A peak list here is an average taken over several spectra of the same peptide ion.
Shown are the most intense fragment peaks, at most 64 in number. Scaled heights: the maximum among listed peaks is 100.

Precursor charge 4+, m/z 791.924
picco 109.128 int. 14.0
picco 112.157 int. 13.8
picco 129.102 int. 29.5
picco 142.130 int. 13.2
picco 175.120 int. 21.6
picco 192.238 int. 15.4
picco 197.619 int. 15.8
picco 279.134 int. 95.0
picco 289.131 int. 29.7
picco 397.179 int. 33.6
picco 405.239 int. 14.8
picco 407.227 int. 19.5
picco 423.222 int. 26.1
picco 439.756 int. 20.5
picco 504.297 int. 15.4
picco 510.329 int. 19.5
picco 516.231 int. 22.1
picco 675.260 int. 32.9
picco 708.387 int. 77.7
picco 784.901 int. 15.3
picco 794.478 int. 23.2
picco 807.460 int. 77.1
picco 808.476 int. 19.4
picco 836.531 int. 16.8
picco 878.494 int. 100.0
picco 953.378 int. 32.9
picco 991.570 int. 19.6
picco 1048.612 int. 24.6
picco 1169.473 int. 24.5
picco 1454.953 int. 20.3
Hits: {"APEPVTLVAIGPLTNIALLLSQC(cam)PEC(cam)KPY": "90%"}
Calculated mass: 3163.6661 Da | Species: Escherichia coli
Matched peaks: 878.494 b9 | 279.134 y2 | 708.387 b7 | 807.460 b8 | 397.179 y6^2 | 953.378 y7 | 289.131 C(cam)K internal | 423.222 PEPV internal | 1048.612 b11 | 991.570 b10 | 510.329 PVTLV internal | 407.227 y3 | 808.476 b8 M+1

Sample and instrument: The specimen is from Escherichia coli. Fragmentation type: HCD.